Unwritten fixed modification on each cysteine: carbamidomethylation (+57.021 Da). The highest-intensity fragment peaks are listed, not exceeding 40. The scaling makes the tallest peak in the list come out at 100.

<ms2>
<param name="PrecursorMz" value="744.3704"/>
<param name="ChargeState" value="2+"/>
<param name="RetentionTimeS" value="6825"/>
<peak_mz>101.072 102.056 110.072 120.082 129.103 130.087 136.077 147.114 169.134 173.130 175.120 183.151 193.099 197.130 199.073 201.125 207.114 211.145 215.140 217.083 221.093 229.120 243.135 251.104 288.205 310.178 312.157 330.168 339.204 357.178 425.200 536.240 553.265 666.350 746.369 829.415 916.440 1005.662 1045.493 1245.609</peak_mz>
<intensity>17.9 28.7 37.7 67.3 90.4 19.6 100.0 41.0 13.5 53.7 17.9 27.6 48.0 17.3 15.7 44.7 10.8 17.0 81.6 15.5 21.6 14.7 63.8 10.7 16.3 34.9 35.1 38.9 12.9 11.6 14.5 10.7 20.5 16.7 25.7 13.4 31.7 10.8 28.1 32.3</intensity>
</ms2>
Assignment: IESLESYLQDYK (prob. 99%)
Mods: none; Calculated mass: 1486.7191 Da; Error: +4.8 ppm; Share of listed intensity explained: 70%; Protein match: Ifg3p (IFG3, A0A1D8PMX7); Position in protein: 107-118; Organism: Candida albicans; Observed mass: 1486.726 Da
Interpreted peaks:
147.11,y1
310.18,y2
553.27,y4
666.35,y5
829.42,y6
916.44,y7
1045.49,y8
1245.61,y10
243.14,b2
330.17,b3
129.10,y1-H2O
130.09,y1-NH3
536.24,y4-NH3
312.16,b3-H2O
215.14,a2
173.13,internal SL-CO
199.07,internal ES-H2O
201.13,internal SL
217.08,internal ES
251.10,internal SY
357.18,internal LQD
101.07,immonium Q
102.06,immonium E
136.08,immonium Y

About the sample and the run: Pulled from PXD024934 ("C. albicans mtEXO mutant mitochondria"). Species sampled: Candida albicans. Sample conditions: material: isolated mitochondria; extract: FASP trypsin digest. The proteins were cleaved with trypsin. Instrument: LTQ Orbitrap Elite; fragmentation: HCD.